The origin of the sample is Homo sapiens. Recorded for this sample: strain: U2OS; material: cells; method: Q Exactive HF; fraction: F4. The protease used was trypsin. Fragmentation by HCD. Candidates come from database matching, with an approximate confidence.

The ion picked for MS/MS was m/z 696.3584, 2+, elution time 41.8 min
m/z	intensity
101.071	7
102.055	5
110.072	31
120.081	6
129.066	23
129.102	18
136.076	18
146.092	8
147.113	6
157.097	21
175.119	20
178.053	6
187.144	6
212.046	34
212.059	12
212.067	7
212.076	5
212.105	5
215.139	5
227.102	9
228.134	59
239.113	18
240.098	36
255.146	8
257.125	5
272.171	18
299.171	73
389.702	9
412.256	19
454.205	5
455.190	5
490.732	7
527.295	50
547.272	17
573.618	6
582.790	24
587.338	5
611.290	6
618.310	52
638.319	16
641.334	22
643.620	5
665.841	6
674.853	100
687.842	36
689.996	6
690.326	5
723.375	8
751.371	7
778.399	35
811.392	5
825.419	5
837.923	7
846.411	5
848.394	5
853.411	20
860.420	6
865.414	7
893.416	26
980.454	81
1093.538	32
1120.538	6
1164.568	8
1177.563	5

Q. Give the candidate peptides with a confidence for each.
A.
1) (carb)-LAALSDHNPSAPR (firm)

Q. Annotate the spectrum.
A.
ion	m/z
H immonium	110.072
a1	129.102
b1	157.097
y1	175.119
internal-NP	212.105
b2	228.134
y2-NH3	255.146
y2	272.171
b3	299.171
y7^2	389.702
b4	412.256
y9^2	490.732
y5	527.295
y10^2	547.272
y11^2	582.790
y12^2	618.310
y6	641.334
prec-NH3^2	687.842
a7	723.375
b7	751.371
y7	778.399
b8-NH3	848.394
b8	865.414
y8	893.416
y9	980.454
y10	1093.538
b11	1120.538
y11	1164.568

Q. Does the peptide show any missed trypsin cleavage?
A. The peptide contains none.

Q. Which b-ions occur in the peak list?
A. b1, b2, b3, b4, b7, b8 and b11.

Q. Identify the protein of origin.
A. Claspin (CLSPN, Q9HAW4), residues 1266 to 1278.